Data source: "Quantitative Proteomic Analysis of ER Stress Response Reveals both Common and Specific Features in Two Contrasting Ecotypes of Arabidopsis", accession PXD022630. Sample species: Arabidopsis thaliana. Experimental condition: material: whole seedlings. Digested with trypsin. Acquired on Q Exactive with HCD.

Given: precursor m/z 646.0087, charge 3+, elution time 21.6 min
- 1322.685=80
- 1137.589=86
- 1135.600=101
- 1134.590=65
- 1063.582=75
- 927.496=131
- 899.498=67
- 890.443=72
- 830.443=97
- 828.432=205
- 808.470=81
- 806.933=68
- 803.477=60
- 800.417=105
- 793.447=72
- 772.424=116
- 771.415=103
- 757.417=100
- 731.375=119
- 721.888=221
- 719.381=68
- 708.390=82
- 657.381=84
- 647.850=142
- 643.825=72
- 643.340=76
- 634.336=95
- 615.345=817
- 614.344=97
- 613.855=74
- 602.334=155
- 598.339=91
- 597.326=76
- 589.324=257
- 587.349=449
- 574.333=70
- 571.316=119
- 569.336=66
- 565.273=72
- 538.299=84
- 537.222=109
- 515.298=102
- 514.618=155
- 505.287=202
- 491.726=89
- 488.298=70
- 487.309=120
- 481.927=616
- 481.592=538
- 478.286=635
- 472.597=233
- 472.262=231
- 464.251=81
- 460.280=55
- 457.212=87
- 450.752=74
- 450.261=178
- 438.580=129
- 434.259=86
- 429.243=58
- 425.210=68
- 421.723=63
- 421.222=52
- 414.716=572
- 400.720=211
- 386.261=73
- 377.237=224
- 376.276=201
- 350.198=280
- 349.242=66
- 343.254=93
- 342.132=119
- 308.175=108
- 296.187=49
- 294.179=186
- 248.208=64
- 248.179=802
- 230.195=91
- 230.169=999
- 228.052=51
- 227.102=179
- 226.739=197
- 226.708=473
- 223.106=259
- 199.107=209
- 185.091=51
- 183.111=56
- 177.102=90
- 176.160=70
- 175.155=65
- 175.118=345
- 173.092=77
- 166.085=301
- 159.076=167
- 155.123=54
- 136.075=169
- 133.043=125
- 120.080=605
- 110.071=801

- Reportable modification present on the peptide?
  Yes, namely a TMT 6/10/11-plex tag on the N-terminus and a TMT 6/10/11-plex tag on K7.

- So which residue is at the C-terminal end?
  Phenylalanine, F.

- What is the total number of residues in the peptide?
  Number of residues: 13.

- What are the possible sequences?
  (tmt)-FTHPEDK(tmt)EVATGF [0.99]

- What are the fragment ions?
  {"immonium H": 110.07, "immonium F": 120.08, "y1": 166.09, "y2": 223.11, "cleaved tag": 230.17, "b3^2+": 308.18, "internal PED": 342.13, "a1": 349.24, "b1": 377.24, "b5^2+": 421.22, "b2-H2O": 460.28, "b2": 478.29, "a3": 587.35, "b3-H2O": 597.33, "internal EDK(tmt)": 602.33, "b3": 615.35, "b8^2+": 721.89, "internal EDK(tmt)E": 731.38, "b9^2+": 771.42, "b10^2+": 806.93, "internal PEDK(tmt)E": 828.43, "internal PEDK(tmt)EV": 927.50}

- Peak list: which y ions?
  y1 and y2.